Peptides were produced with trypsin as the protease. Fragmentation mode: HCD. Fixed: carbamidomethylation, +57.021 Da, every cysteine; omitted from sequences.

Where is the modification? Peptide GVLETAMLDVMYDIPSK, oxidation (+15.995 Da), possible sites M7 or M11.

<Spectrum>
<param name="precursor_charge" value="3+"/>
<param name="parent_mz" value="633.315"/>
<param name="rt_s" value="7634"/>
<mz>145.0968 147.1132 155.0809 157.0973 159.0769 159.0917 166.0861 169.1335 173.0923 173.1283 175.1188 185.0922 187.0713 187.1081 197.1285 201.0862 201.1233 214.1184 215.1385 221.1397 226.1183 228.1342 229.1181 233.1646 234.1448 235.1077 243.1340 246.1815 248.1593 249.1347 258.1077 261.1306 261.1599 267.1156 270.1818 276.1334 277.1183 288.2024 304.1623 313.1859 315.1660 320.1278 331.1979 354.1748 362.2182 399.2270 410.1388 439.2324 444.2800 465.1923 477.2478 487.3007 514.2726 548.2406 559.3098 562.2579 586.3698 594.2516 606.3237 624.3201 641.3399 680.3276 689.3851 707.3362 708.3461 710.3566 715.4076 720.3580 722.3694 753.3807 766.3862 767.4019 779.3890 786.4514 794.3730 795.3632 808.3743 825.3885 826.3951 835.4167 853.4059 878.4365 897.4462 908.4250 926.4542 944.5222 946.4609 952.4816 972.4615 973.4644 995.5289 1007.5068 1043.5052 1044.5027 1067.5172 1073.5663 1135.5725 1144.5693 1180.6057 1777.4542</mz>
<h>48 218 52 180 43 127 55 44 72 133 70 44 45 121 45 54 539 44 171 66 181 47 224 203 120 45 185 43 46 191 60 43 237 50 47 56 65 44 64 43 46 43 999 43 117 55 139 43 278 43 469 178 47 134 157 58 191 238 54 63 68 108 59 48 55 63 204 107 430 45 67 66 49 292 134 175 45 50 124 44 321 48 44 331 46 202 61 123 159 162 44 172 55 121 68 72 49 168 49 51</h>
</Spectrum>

ion(s): y7 at 853.4059, y8 at 952.4816 and y9 at 1067.5172 | fits: M7 | does not fit: M11. It sits on M7: GVLETAM(ox)LDVMYDIPSK.

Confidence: 0.99
Explained peaks:
y1 147.11
b2 157.10
y2 234.14
b3 270.18
y3-H2O 313.19
TAM(ox) internal 320.13
y3 331.20
b4 399.23
MYD internal 410.14
y4 444.28
y5 559.31
y6 722.37
y7-H2O 835.42
y7 853.41
b9 946.46
y8 952.48
y9 1067.52
y10 1180.61